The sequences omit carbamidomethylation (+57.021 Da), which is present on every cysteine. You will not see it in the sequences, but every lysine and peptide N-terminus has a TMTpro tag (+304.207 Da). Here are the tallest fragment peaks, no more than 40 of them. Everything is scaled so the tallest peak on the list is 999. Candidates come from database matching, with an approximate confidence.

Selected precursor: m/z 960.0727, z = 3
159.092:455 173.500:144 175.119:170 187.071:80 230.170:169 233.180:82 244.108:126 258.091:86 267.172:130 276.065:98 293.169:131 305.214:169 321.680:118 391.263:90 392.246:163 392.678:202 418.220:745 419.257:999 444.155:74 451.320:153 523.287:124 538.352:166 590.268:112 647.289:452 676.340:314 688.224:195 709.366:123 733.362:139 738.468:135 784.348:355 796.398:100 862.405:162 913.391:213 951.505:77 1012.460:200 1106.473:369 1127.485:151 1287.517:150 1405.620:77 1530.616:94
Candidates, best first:
1. NPCGEEDLEGWCDVEHGGDGWR - 0.99
PTMs: only the fixed ones | Calculated monoisotopic mass: 2877.2043 Da | Bond coverage: 16 of 21 | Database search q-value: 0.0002 | Protein's organism: Rattus norvegicus | Order taken from the database: P2-C3, E6-D7, L8-E9, G18-D19, G20-W21
Matched peaks:
- 159.092: immonium W
- 175.119: y1
- 187.071: internal GE
- 244.108: internal GW
- 258.091: internal PC
- 276.065: internal CD
- 305.214: whole tag
- 391.263: a1
- 392.678: y7^2
- 418.220: y3
- 419.257: b1
- 444.155: internal PCGE
- 590.268: y5
- 647.289: y6
- 676.340: b3
- 688.224: internal PCGEED
- 733.362: b4
- 784.348: y7
- 862.405: b5
- 913.391: y8
- 1012.460: y9
- 1106.473: b7
- 1127.485: y10
- 1287.517: y11
- 1405.620: b10
- 1530.616: y13

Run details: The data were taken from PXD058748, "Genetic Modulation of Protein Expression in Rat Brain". The sample is from Rattus norvegicus. The sample: material: whole brain. Digestion enzyme: trypsin. MS/MS on Orbitrap Fusion, fragmentation by HCD.